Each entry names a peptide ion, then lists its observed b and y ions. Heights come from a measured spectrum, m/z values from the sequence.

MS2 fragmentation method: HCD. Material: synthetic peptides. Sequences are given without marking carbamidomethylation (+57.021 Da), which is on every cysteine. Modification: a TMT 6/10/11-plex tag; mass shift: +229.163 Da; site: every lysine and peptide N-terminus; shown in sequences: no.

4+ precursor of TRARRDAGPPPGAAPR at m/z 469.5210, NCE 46
175.119=26 = y1
244.163=2 = b2^2
272.172=17 = y2
284.664=4 = y6^2
290.858=13 = b5^3
329.200=3 = b6^3
331.218=2 = b1
333.190=5 = y7^2
343.209=7 = y3
352.879=7 = b7^3
357.732=5 = b4^2
371.886=14 = b8^3
404.237=26 = b9^3
414.246=9 = y4
435.783=7 = b5^2
436.588=12 = b10^3
471.267=46 = y5
487.946=5 = b12^3
528.815=3 = b7^2
568.320=100 = y6
665.373=24 = y7
731.415=2 = b12^2
762.426=3 = y8
890.484=2 = y10

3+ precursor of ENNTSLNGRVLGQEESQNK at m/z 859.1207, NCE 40
359.213=75 = b1
376.276=100 = y1
473.256=31 = b2
490.319=64 = y2
587.299=47 = b3
608.318=32 = b9^2
618.377=32 = y3
688.346=49 = b4
705.409=67 = y4
714.394=12 = b11^2
742.905=7 = b12^2
775.378=73 = b5
787.428=11 = y12^2
806.934=12 = b13^2
834.452=39 = y5
844.450=15 = y13^2
871.455=27 = b14^2
888.462=48 = b6
935.976=17 = b15^2
944.508=9 = y15^2
963.494=35 = y6
979.492=14 = b16^2
1002.505=31 = b7
1059.527=19 = b8
1091.553=16 = y7
1109.075=15 = y18^2
1148.574=51 = y8
1261.659=24 = y9
1360.727=13 = y10

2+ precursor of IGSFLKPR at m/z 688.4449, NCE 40
175.119=91 = y1
272.172=44 = y2
343.254=51 = b1
400.276=13 = b2
445.295=5 = y5^2
487.308=22 = b3
517.321=57 = y7^2
552.863=39 = b6^2
601.389=12 = b7^2
629.430=12 = y3
634.376=33 = b4
742.514=12 = y4
747.460=30 = b5
889.582=21 = y5
976.614=17 = y6
1033.636=100 = y7
1104.718=9 = b6

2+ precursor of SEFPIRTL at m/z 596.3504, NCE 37
132.102=4 = y1
233.150=16 = y2
317.202=13 = b1
389.251=6 = y3
446.245=48 = b2
480.279=45 = b6^2
502.335=3 = y4
530.803=15 = b7^2
593.313=100 = b3
599.388=18 = y5
690.366=9 = b4
746.456=31 = y6
803.450=22 = b5
875.499=9 = y7

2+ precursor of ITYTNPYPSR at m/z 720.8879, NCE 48
175.119=100 = y1
262.151=6 = y2
343.254=79 = b1
359.204=45 = y3
444.302=83 = b2
607.365=48 = b3
619.320=28 = y5
708.413=44 = b4
733.363=7 = y6
822.456=40 = b5
1098.521=5 = y9

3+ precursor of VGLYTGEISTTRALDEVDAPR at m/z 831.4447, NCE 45
172.108=1 = y3^2
175.119=57 = y1
272.172=22 = y2
329.239=19 = b1
343.209=100 = y3
386.260=30 = b2
458.236=4 = y4
499.344=33 = b3
557.304=10 = y5
662.407=20 = b4
686.347=23 = y6
715.865=2 = y13^2
754.420=2 = b12^2
763.455=11 = b5
772.407=2 = y14^2
801.374=7 = y7
820.477=15 = b6
865.439=1 = y16^2
903.994=8 = b15^2
914.458=6 = y8
949.519=31 = b7
968.515=4 = b16^2
985.495=9 = y9
1062.603=4 = b8
1075.562=5 = b18^2
1082.548=2 = y20^2
1149.635=3 = b9

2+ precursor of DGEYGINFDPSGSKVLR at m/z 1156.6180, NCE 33
175.119=7 = y1
288.203=2 = y2
345.197=12 = b1
387.271=1 = y3
402.219=3 = b2
531.261=19 = b3
536.837=10 = y8^2
694.325=9 = b4
751.346=15 = b5
809.959=1 = y13^2
864.430=7 = b6
888.583=2 = y6
891.491=1 = y14^2
963.486=1 = b14^2
975.615=1 = y7
978.473=8 = b7
984.523=3 = y16^2
1013.020=2 = b15^2
1069.562=1 = b16^2
1072.668=100 = y8
1125.541=4 = b8
1187.695=3 = y9
1240.568=40 = b9
1334.763=3 = y10
1448.806=5 = y11
1561.890=1 = y12
1618.911=3 = y13
1781.975=2 = y14
1968.039=2 = y16

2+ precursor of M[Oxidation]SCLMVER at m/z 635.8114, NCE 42
175.119=100 = y1
304.162=8 = y2
377.206=3 = b1
403.230=6 = y3
464.238=1 = b2
534.270=8 = y4
624.268=9 = b3
647.354=7 = y5
737.352=8 = b4
807.385=22 = y6
868.393=4 = b5
894.417=24 = y7

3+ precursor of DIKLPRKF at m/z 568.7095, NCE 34
166.086=22 = y1
345.197=100 = b1
388.753=17 = y4^2
408.273=17 = b3^2
445.295=11 = y5^2
458.281=22 = b2
464.815=28 = b4^2
523.344=22 = y2
591.392=17 = b6^2
623.924=11 = y6^2
680.466=72 = y7^2
776.498=33 = y4
815.539=11 = b3
928.623=6 = b4

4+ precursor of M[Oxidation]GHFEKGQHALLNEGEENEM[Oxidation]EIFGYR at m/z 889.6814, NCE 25
175.119=29 = y1
338.182=12 = y2
395.204=70 = y3
466.221=6 = y7^2
509.603=13 = b9^3
530.742=6 = y8^2
533.282=48 = b10^3
542.272=93 = y4
570.977=56 = b11^3
587.763=13 = y9^2
602.831=2 = b6^2
608.671=70 = b12^3
646.686=47 = b13^3
652.285=9 = y10^2
655.356=31 = y5
689.700=100 = b14^3
695.371=9 = b8^2
708.707=29 = b15^3
716.806=5 = y11^2
745.317=6 = y12^2
751.721=81 = b16^3
763.901=11 = b9^2
784.399=39 = y6
794.735=83 = b17^3
799.419=12 = b10^2
809.838=7 = y13^2
832.750=52 = b18^3
855.961=18 = b11^2
875.764=64 = b19^3
903.776=7 = y21^3
912.503=29 = b12^2
924.776=26 = b20^3
931.434=41 = y7
946.790=17 = y22^3
967.790=43 = b21^3
969.525=20 = b13^2
1005.484=53 = b22^3
1034.046=22 = b14^2
1054.507=37 = b23^3
1060.477=26 = y8
1062.557=16 = b15^2
1073.514=11 = b24^3
1127.078=28 = b16^2
1127.869=5 = b25^3
1174.520=45 = y9
1176.532=10 = y20^2
1191.599=25 = b17^2
1248.621=8 = b18^2
1303.562=28 = y10
1313.142=6 = b19^2
1432.605=6 = y11
1489.626=22 = y12
1618.669=7 = y13
1732.712=8 = y14

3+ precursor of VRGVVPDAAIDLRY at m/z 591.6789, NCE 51
182.081=3 = y1
243.174=40 = b2^2
271.684=37 = b3^2
321.218=15 = b4^2
329.239=24 = b1
338.182=12 = y2
370.753=13 = b5^2
419.279=7 = b6^2
451.266=88 = y3
476.793=100 = b7^2
485.340=11 = b2
512.311=20 = b8^2
542.361=10 = b3
547.830=7 = b9^2
566.293=6 = y4
641.430=14 = b4
661.885=1 = b11^2
679.377=2 = y5
740.498=8 = b5
750.414=3 = y6
821.452=7 = y7
952.578=17 = b7
1023.615=4 = b8
1033.531=2 = y9
1094.652=2 = b9

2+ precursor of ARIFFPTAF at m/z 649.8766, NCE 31
166.086=31 = y1
237.123=26 = y2
301.207=2 = b1
338.171=3 = y3
359.234=8 = b4^2
432.768=30 = b5^2
435.224=34 = y4
457.308=6 = b2
481.295=40 = b6^2
531.819=100 = b7^2
567.337=82 = b8^2
570.393=4 = b3
582.292=7 = y5
717.461=13 = b4
864.529=49 = b5
998.546=2 = y8
1062.630=18 = b7
1133.667=7 = b8